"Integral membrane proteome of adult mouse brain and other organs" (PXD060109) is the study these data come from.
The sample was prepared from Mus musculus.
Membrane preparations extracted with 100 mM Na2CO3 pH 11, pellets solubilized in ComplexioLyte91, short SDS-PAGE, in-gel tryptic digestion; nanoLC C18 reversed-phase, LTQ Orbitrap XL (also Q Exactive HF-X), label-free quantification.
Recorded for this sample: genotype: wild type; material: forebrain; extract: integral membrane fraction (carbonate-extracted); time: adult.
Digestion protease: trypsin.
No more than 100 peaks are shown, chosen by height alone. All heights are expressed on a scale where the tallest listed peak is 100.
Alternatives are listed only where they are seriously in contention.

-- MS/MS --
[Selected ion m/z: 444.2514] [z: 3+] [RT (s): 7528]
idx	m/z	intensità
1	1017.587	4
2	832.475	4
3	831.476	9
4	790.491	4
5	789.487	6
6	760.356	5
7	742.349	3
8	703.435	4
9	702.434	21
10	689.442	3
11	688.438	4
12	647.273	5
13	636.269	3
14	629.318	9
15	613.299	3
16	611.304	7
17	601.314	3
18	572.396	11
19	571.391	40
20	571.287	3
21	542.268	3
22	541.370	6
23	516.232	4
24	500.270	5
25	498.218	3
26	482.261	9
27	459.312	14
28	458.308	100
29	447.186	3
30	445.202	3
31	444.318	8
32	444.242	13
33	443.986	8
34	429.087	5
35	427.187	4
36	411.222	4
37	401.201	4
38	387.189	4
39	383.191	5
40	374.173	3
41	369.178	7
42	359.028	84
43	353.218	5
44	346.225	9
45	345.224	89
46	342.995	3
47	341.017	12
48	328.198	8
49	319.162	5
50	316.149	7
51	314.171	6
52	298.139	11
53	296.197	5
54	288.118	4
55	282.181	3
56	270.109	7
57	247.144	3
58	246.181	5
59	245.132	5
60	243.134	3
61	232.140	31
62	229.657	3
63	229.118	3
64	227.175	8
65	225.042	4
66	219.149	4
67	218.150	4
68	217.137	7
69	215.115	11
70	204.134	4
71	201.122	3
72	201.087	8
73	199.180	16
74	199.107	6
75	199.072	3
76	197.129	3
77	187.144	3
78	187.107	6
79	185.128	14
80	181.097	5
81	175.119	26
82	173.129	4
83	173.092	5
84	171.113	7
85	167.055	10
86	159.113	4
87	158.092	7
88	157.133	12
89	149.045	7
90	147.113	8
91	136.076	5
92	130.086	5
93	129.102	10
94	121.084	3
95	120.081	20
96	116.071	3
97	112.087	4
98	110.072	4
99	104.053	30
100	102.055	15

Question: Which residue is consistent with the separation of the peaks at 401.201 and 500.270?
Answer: The interval measures 99.069 and matches valine (V), residue mass 99.068.

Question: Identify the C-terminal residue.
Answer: Arginine, written R.

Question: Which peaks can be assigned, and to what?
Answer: 102.055 [immonium E], 104.053 [immonium M], 112.087 [immonium R-NH3], 157.133 [a_2], 158.092 [y_1-NH3], 159.113 [internal SV-CO], 171.113 [internal LG], 173.092 [internal AE-CO], 175.119 [y_1], 185.128 [b_2], 187.107 [internal SV], 199.180 [internal LI-CO], 201.087 [internal AE], 201.122 [internal VE-CO], 215.115 [y_2-NH3], 217.137 [internal ML-CO], 227.175 [internal LI], 229.118 [internal VE], 229.657 [y_4^2+], 232.140 [y_2], 245.132 [internal ML], 270.109 [internal AES-H2O], 288.118 [internal AES], 298.139 [internal ESV-H2O], 314.171 [b_3], 316.149 [internal ESV], 328.198 [y_3-NH3], 345.224 [y_3], 346.225 [y_3 13C], 374.173 [internal EML], 383.191 [b_4-H2O], 387.189 [internal AESV], 401.201 [b_4], 458.308 [y_4], 459.312 [y_4 13C], 482.261 [b_5-H2O], 500.270 [b_5], 571.391 [y_5], 572.396 [y_5 13C], 601.314 [a_6], 611.304 [b_6-H2O], 629.318 [b_6], 702.434 [y_6], 703.435 [y_6 13C], 742.349 [b_7-H2O], 760.356 [b_7], 831.476 [y_7], 832.475 [y_7 13C]

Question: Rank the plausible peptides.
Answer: IAESVEMLILGR 99%

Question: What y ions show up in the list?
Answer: y1, y2, y3, y4, y5, y6 and y7.

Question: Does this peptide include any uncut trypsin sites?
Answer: Zero missed sites.